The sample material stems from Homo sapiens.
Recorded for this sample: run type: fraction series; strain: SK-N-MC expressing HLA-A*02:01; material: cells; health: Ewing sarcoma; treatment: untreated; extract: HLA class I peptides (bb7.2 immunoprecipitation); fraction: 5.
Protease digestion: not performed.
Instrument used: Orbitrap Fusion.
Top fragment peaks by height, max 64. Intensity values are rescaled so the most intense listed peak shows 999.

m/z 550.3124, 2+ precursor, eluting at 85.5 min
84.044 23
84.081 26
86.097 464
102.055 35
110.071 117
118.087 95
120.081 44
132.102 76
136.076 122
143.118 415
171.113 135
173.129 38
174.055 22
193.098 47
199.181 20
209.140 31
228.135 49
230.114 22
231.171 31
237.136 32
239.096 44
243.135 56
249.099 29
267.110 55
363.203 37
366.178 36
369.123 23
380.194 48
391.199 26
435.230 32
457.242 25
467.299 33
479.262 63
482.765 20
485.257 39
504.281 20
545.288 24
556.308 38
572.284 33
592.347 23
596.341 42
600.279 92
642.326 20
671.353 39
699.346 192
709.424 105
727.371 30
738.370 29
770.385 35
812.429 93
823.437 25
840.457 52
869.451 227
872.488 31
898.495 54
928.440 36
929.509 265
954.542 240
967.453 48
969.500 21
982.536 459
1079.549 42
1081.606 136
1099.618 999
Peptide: GLGYLEHVLV - 99%
Mods: none; Elemental formula: C52H82N12O14; Error: +2.6 ppm; Explained intensity: 75%; Bond coverage: 8 of 9; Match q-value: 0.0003; Organism: Homo sapiens; Neutral mass: 1098.610 Da; Order not shown by the fragments: G1-L2
Interpreted peaks: 84.044: immonium E-H2O, 86.097: immonium L/I, 102.055: immonium E, 110.071: immonium H, 118.087: y1, 136.076: immonium Y, 143.118: a2, 171.113: b2, 209.140: int HV-CO, 228.135: b3, 231.171: y2, 237.136: int HV, 243.135: int LE, 249.099: int EH-H2O, 267.110: int EH, 363.203: a4, 366.178: int EHV, 380.194: int LEH, 391.199: b4, 435.230: b8++, 467.299: y4, 479.262: int LEHV, 482.765: b9-H2O++, 504.281: b5, 596.341: y5, 709.424: y6, 770.385: b7, 869.451: b8, 872.488: y7, 929.509: y8, 954.542: a9, 982.536: b9, 1099.618: parent
Further peaks fit a co-eluting peptide: TQINVGNLEL (2+, m/z 550.80): 132.102: y1, 230.114: b2, 457.242: b4, 556.308: b5, 727.371: b7, 840.457: b8, 969.500: b9